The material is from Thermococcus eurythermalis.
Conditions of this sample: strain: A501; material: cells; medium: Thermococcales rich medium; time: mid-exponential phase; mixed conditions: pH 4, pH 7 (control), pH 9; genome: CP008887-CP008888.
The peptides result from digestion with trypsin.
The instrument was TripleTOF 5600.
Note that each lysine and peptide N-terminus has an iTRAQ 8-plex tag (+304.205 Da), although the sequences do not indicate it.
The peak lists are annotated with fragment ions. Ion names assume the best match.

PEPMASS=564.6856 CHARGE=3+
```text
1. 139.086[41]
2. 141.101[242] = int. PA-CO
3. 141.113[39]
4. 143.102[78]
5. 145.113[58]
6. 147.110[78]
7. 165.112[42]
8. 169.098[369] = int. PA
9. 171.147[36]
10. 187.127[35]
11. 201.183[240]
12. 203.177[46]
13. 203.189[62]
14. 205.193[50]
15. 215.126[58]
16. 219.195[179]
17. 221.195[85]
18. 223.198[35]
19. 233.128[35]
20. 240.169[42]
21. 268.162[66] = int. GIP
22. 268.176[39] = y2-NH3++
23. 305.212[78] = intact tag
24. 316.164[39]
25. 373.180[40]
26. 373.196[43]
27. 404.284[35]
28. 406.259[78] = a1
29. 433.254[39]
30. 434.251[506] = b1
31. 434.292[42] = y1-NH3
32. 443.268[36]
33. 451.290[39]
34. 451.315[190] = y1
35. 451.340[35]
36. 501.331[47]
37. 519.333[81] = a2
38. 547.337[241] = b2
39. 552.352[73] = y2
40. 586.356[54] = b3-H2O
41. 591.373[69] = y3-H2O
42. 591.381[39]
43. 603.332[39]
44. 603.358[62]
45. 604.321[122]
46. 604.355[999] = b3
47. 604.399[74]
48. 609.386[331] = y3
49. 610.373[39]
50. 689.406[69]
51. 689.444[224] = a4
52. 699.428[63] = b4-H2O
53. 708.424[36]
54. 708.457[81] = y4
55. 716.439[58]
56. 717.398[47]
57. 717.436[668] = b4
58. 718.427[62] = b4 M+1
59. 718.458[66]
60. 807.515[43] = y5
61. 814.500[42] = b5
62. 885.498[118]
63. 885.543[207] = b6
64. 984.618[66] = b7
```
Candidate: ELGIPAVVGTK
How sure: 99%
Alternative assignments: none
Formula: C63[13C]14H134N18[15N]2O21
Monoisotopic mass: 1691.0443 Da
Mass error: -5.5 ppm
Share of listed intensity explained: 68%
Bonds covered: 10 of 10
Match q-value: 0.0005
Source protein: Phosphoenolpyruvate synthase (TEU_06000, A0A097QTV2)
Position in protein: 424-434
Protein's organism: Thermococcus eurythermalis
Precursor neutral mass: 1691.035 Da